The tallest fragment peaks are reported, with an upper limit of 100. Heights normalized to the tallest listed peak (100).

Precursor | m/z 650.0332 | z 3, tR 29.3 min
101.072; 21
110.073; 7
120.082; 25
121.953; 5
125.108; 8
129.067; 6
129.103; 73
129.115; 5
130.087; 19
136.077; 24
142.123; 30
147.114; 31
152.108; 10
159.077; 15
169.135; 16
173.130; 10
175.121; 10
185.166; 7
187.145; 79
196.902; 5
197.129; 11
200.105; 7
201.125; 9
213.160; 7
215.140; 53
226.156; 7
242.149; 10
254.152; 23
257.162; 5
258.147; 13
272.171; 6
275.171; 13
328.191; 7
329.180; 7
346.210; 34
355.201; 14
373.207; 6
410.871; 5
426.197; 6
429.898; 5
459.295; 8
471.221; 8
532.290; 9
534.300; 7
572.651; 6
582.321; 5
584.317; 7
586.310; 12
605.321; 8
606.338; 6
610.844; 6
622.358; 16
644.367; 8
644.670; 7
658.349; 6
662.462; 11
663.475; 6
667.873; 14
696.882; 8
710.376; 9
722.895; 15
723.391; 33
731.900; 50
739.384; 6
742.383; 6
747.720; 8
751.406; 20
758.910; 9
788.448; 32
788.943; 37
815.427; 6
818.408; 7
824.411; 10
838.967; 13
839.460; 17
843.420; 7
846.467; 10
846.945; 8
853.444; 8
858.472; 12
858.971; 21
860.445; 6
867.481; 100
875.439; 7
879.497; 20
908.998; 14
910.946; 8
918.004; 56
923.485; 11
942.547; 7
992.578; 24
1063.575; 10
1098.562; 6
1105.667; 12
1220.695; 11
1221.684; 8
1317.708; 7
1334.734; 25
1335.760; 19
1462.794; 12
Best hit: LTGTIQNDILKEYIAQK
Probability: 0.99
Next best: none
Elemental formula: C87H146N22O28; Precursor error: +5.2 ppm; Cleavages seen: 16 of 16; Protein match: Methylmalonyl-CoA mutase (DEACI_1922, A0A8S0W337); Position in protein: 179-195; Species: Acididesulfobacillus acetoxydans; Measured neutral mass: 1947.078 Da; Residues the ladder does not order: none
Annotated peaks: 101.072 Imm-Q, 129.103 y1-H2O, 130.087 y1-NH3, 136.077 Imm-Y, 147.114 y1, 159.077 internal TG, 187.145 a2, 197.129 b2-H2O, 200.105 internal AQ, 215.140 b2, 242.149 internal IQ, 254.152 b3-H2O, 257.162 y2-H2O, 258.147 y2-NH3, 275.171 y2, 329.180 y3-NH3, 346.210 y3, 355.201 b4-H2O, 373.207 b4, 459.295 y4, 471.221 internal IQND, 610.844 y10^2+, 622.358 y5, 667.873 y11^2+, 710.376 b7-H2O, 722.895 y12-H2O^2+, 723.391 y12-NH3^2+, 731.900 y12^2+, 751.406 y6, 788.448 y13^2+, 788.943 y13^2+ isotope, 815.427 a8, 838.967 y14^2+, 843.420 b8, 858.472 y15-H2O^2+, 858.971 y15-NH3^2+, 867.481 y15^2+, 879.497 y7, 908.998 y16-H2O^2+, 918.004 y16^2+, 992.578 y8, 1105.667 y9, 1220.695 y10, 1317.708 y11-NH3, 1334.734 y11, 1462.794 y12

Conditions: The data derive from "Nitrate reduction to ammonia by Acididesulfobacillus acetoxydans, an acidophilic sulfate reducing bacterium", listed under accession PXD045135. Biological source: Acididesulfobacillus acetoxydans. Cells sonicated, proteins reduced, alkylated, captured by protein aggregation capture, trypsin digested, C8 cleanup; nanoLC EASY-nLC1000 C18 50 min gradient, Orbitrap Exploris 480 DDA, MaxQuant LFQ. Conditions of this sample: strain: DSM 29876; material: cells; medium: anoxic basal medium with glycerol and yeast extract; time: mid-exponential phase; treatment: nitrate as electron acceptor (20 mM nitrate). Digestion protease: trypsin. Mass spectrometer: Orbitrap Exploris 480. Fragmentation method: HCD.